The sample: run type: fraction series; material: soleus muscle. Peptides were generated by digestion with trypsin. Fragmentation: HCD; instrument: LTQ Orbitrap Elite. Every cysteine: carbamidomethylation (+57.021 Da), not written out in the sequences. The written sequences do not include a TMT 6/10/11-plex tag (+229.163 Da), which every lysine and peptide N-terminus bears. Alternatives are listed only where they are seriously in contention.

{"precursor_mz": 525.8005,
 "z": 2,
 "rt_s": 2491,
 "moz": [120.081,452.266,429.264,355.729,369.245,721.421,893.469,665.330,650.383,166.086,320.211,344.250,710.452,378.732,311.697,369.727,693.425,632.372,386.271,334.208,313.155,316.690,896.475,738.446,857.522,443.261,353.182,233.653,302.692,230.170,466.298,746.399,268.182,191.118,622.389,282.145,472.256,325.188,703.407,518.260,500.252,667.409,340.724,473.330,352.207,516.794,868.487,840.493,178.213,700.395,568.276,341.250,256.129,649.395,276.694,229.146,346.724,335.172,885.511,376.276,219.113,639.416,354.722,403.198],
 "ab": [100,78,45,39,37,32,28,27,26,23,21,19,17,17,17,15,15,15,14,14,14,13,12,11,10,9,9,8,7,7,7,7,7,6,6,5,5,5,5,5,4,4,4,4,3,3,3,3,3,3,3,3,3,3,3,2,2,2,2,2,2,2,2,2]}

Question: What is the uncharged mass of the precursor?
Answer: The m/z less the proton mass (1.00728), all multiplied by 2, is 1049.586 Da.

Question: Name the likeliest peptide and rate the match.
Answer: RPPSAFF, 90%

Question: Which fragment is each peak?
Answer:
immonium F 120.081
y1 166.086
cleaved tag 230.170
int. PSA 256.129
int. PPS 282.145
y2 313.155
b4++ 334.208
int. PPSA 353.182
b5++ 369.727
b1 386.271
int. PSAF 403.198
b6++ 443.261
b2-NH3 466.298
int. PPSAF 500.252
parent-H2O++ 516.794
y5 568.276
a4 639.416
b4-H2O 649.395
b4-NH3 650.383
y6 665.330
b4 667.409
a5 710.452
b5-NH3 721.421
b5 738.446
a6 857.522
b6-NH3 868.487
b6 885.511

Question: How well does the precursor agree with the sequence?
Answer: With a calculated m/z of 525.8003, the error comes to +0.3 ppm.

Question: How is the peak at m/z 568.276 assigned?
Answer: m/z 568.276 is y5: the last 5 residues (PSAFF), charge 1+.

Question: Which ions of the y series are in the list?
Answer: y1, y2, y5 and y6.

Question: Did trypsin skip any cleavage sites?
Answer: No missed cleavages.